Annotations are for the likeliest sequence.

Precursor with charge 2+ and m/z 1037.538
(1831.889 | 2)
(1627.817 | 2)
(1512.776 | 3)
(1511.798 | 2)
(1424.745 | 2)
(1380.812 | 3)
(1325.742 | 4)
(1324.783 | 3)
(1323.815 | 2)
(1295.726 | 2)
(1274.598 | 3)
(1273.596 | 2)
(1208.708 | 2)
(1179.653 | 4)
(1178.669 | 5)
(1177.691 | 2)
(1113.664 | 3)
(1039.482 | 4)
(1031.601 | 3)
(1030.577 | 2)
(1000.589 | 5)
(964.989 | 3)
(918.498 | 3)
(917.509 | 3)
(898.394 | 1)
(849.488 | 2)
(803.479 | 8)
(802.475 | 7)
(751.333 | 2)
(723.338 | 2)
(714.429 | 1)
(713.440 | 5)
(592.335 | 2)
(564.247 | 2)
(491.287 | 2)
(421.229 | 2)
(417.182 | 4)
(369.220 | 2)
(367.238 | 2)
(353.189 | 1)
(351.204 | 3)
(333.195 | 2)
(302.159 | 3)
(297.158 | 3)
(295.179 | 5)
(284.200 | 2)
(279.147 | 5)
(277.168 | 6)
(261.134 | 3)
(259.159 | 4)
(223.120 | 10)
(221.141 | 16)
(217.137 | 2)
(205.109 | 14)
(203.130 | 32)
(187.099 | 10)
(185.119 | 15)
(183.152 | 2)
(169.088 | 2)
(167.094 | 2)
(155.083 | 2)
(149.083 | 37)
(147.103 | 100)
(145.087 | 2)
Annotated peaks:
217.137,a2
302.159,b3
491.287,y5
564.247,b5
592.335,y6
802.475,y8
917.509,y9
1030.577,y10
Best candidate: FPGFDWFFLDPITSSGIK, medium, 75%
Precursor neutral mass: 2073.061 Da

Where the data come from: The sample under study is from Homo sapiens. Sample conditions: strain: HK-2; material: cells; treatment: sodium oxalate. The protein sample was treated with trypsin for digestion. MS/MS on Q Exactive, fragmentation by HCD.